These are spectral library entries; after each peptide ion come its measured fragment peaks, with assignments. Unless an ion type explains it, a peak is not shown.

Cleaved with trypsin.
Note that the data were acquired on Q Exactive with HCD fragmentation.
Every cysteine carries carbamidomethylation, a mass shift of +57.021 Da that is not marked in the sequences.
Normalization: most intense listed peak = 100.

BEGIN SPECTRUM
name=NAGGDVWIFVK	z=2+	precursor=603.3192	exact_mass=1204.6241
84.081 ... 23 K-NH3 immonium / 86.097 ... 71 L/I immonium / 87.056 ... 19 a1 / 88.040 ... 35 D immonium
101.071 ... 4 internal-AG-CO / 115.050 ... 9 internal-GG / 120.081 ... 30 F immonium / 129.066 ... 5 internal-AG
129.102 ... 38 y1-H2O / 130.086 ... 17 y1-NH3 / 147.113 ... 28 y1 / 158.092 ... 100 a2
159.091 ... 10 W immonium / 169.060 ... 9 b2-NH3 / 186.087 ... 49 b2 / 226.082 ... 6 b3-NH3
230.077 ... 5 internal-GGD / 246.181 ... 15 y2 / 261.159 ... 5 internal-IF / 272.175 ... 6 internal-WI-CO
286.154 ... 6 internal-VW / 300.170 ... 7 internal-WI / 301.114 ... 4 internal-AGGD / 329.145 ... 5 internal-GGDV
393.249 ... 26 y3 / 398.129 ... 4 b5-NH3 / 447.238 ... 6 internal-WIF / 506.333 ... 14 y4
692.412 ... 14 y5 / 791.480 ... 7 y6 / 963.527 ... 7 y8 / 1020.550 ... 21 y9
END SPECTRUM
P(correct): 0.99

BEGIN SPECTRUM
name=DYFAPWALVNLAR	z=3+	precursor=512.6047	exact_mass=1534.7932
120.081 ... 89 F immonium / 136.076 ... 45 Y immonium / 157.133 ... 6 internal-AL-CO / 159.091 ... 24 W immonium
175.119 ... 34 y1 / 185.128 ... 6 internal-AL / 185.165 ... 44 internal-LV-CO / 213.159 ... 20 internal-LV
214.119 ... 5 internal-VN / 228.134 ... 4 internal-NL / 229.130 ... 5 y2-NH3 / 246.156 ... 15 y2
251.102 ... 100 a2 / 256.144 ... 16 internal-PW-CO / 279.098 ... 24 b2 / 284.139 ... 28 internal-PW
327.201 ... 4 internal-LVN / 355.176 ... 26 internal-APW / 359.240 ... 13 y3 / 426.165 ... 13 b3
456.255 ... 11 y4-NH3 / 473.283 ... 53 y4 / 497.205 ... 5 b4 / 572.351 ... 48 y5
685.434 ... 31 y6 / 756.473 ... 28 y7 / 851.369 ... 4 b7 / 942.547 ... 12 y8
1039.595 ... 11 y9
END SPECTRUM
P(correct): 0.99

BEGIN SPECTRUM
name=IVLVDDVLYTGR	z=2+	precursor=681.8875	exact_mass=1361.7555
112.087 ... 1 R-NH3 immonium / 136.076 ... 5 Y immonium / 158.092 ... 2 y1-NH3 / 175.119 ... 6 y1
185.165 ... 100 a2 / 187.108 ... 1 internal-VD-CO / 213.160 ... 92 b2 / 215.103 ... 1 internal-VD
215.114 ... 1 y2-NH3 / 231.061 ... 1 internal-DD / 232.140 ... 4 y2 / 277.155 ... 1 internal-LY
312.228 ... 1 internal-VLV / 316.162 ... 3 y3-NH3 / 326.244 ... 20 b3 / 328.186 ... 4 internal-LVD
330.129 ... 6 internal-VDD / 333.188 ... 7 y3 / 397.318 ... 1 a4 / 425.312 ... 1 b4
429.197 ... 1 internal-VDDV / 443.213 ... 7 internal-LVDD / 479.226 ... 2 y4-NH3 / 496.251 ... 13 y4
609.335 ... 15 y5 / 655.367 ... 1 b6 / 708.403 ... 19 y6 / 823.430 ... 17 y7
920.446 ... 1 y8-H2O / 938.457 ... 44 y8 / 1037.526 ... 31 y9 / 1132.606 ... 1 y10-H2O
1150.610 ... 40 y10 / 1249.679 ... 3 y11
END SPECTRUM
P(correct): 0.99